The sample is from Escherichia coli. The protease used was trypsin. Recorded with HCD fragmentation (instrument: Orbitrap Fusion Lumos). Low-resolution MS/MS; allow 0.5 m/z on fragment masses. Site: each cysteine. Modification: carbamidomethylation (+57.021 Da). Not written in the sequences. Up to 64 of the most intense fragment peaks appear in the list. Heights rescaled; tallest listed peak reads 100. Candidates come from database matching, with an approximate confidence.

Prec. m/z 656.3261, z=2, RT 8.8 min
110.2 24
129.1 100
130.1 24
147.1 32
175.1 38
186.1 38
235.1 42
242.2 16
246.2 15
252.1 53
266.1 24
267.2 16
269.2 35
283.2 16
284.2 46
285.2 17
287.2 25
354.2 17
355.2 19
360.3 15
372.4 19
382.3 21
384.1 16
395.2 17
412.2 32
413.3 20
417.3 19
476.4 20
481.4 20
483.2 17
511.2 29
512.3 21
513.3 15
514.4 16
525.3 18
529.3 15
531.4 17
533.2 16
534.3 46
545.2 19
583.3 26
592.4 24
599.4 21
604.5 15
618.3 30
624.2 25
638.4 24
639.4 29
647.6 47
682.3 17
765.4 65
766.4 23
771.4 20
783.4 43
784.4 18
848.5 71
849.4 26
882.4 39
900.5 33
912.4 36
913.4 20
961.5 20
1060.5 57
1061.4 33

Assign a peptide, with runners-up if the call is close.
AGGTIM(+15.99)FSNNKR (prob. 99%)

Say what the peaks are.
| m/z | ion |
|---|---|
| 129.1 | b2 |
| 765.4 | y6 |
| 647.6 | prec-H2O++ |
| 175.1 | y1 |
| 186.1 | b3 |
| 912.4 | y7 |
| 269.2 | b4-H2O |
| 618.3 | y5 |
| 287.2 | b4 |
| 592.4 | y10++ |
| 766.4 | y6 M+1 |
| 382.3 | b5-H2O |
| 913.4 | y7 M+1 |
| 417.3 | y3 |
| 531.4 | y4 |
| 529.3 | b6-H2O |

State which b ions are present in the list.
b2, b3 and b4.

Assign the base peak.
The identity of the m/z 129.1 peak is b2: the first 2 residues (AG), charge 1+.

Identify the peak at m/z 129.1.
You are looking at b2 at m/z 129.1, which corresponds to the first 2 residues (AG), charge 1+.